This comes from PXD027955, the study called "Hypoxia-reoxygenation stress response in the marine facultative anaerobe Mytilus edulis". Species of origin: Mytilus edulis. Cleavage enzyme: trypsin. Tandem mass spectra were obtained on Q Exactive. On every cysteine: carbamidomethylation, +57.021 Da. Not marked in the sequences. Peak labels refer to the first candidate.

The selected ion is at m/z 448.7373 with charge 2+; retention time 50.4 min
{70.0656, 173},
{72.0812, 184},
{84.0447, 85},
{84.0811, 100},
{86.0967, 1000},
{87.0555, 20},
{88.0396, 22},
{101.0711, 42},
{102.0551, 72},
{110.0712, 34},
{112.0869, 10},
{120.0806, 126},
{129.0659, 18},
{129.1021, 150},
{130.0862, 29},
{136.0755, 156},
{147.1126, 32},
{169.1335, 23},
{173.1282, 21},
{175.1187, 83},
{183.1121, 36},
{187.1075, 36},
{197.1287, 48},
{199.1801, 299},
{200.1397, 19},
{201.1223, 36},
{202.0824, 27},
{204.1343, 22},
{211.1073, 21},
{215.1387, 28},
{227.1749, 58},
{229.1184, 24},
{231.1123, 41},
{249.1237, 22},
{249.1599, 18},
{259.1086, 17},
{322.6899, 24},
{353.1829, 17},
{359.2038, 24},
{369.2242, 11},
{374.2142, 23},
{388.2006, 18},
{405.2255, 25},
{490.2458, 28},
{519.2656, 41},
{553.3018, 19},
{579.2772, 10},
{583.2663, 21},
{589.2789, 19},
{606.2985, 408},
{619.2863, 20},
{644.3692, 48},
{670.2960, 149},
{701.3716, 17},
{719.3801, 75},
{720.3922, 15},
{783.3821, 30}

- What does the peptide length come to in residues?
  It has 7 residues.

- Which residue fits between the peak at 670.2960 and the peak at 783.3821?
  Subtraction gives 113.0861, which matches the residue mass of leucine or isoleucine (L/I) (113.0841).

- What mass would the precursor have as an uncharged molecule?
  Computed: 895.460 Da. Method: (m/z − 1.00728) × 2.

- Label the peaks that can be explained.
  y1+ +R: 175.1187
y4+ +NFM[Oxidation]: 583.2663
y5+ +S: 670.2960
y6+ +L: 783.3821
b2+ +LL: 227.1749
y3-CH4SO+: 405.2255
y4-CH4SO+: 519.2656
y5-CH4SO+: 606.2985
y6-CH4SO+: 719.3801
a2+: 199.1801
LS-CO internal: 173.1282
LS-H2O internal: 183.1121
LS internal: 201.1223
SN internal: 202.0824
immonium L/I: 86.0967
immonium N: 87.0555
immonium R-NH3: 112.0869
immonium F: 120.0806

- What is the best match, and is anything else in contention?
  #1 LLSNFM[Oxidation]R	0.95

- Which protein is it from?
  Proteasome subunit alpha type (MEDL_52999, A0A8S3UDK6), residues 83 to 89; the same sequence is also encoded elsewhere (other genes: 1).

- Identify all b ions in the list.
  b2.

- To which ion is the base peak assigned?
  Peak m/z 86.0967 -> immonium L/I: the immonium ion of leucine or isoleucine.

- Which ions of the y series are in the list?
  y1, y4, y5 and y6.